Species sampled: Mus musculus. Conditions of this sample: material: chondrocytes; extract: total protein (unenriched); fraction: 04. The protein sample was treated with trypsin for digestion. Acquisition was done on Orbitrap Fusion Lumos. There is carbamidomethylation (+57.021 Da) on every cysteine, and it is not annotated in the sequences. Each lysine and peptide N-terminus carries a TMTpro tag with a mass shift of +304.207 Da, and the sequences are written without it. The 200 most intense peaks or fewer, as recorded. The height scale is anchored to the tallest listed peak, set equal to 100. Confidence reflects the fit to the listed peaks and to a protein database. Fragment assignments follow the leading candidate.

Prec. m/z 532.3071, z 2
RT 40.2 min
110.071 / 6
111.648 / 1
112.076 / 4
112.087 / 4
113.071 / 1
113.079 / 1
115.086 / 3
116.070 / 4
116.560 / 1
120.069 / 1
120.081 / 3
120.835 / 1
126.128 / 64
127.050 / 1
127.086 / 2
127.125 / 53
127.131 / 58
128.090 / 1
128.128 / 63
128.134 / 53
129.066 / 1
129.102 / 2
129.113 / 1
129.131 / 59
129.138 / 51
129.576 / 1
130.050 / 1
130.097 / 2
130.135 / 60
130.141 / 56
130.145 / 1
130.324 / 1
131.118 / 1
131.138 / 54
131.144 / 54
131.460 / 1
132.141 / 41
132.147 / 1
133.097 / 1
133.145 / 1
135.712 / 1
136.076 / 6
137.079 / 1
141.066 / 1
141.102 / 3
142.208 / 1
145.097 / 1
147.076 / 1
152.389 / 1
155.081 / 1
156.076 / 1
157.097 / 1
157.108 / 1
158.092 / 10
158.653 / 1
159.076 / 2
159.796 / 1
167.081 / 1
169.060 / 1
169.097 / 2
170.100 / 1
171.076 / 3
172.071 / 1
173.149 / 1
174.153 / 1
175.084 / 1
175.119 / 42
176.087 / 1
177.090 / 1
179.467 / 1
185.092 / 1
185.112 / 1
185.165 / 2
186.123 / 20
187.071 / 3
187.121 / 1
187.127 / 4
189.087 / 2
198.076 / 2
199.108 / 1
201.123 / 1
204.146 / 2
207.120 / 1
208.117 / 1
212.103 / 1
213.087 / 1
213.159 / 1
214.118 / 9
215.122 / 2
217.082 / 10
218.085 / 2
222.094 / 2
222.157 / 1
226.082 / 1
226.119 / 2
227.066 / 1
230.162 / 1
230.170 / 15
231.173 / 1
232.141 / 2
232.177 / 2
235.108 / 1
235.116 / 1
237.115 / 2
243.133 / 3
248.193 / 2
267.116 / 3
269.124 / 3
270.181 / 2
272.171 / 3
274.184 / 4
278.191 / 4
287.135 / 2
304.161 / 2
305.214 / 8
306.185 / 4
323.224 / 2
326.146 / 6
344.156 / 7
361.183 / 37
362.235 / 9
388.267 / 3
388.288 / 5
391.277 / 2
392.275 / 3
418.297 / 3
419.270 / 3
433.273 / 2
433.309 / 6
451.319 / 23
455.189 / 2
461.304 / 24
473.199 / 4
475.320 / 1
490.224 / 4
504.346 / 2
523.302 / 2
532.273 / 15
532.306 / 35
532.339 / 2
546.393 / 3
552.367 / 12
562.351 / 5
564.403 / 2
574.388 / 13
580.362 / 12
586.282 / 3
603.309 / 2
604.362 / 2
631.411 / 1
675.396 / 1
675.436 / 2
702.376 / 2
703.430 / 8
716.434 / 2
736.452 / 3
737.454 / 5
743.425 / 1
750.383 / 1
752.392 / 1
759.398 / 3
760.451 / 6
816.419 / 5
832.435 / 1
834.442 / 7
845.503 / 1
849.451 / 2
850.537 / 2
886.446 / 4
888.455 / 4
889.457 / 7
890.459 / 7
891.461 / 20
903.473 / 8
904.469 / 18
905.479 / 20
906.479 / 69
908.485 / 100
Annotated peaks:
mz,ion
175.119,y1
304.161,y2
361.183,y3
490.224,y4
603.309,y5
702.376,y6
362.235,b1
461.304,b2
574.388,b3
703.430,b4
760.451,b5
157.108,y1-H2O
158.092,y1-NH3
287.135,y2-NH3
344.156,y3-NH3
473.199,y4-NH3
586.282,y5-NH3
433.309,a2
546.393,a3
675.436,a4
523.302,p-H2O^2+
532.306,p^2+
112.087,R-NH3 immonium
129.113,R immonium
305.214,intact tag
126.128,reporter
127.125,reporter
127.131,reporter
128.128,reporter
128.134,reporter
129.131,reporter
129.138,reporter
130.135,reporter
130.141,reporter
130.145,reporter
131.138,reporter
131.144,reporter
132.141,reporter
132.147,reporter
133.145,reporter
Top candidate: GVIEGER (confidence 99%)
Mods: only the fixed ones; Chemical formula: C39[13C]7H79N11[15N]2O15; Calculated monoisotopic mass: 1062.5994 Da; Mass error: +0.2 ppm; Explained intensity: 61%; Species: Mus musculus; Observed mass: 1062.600 Da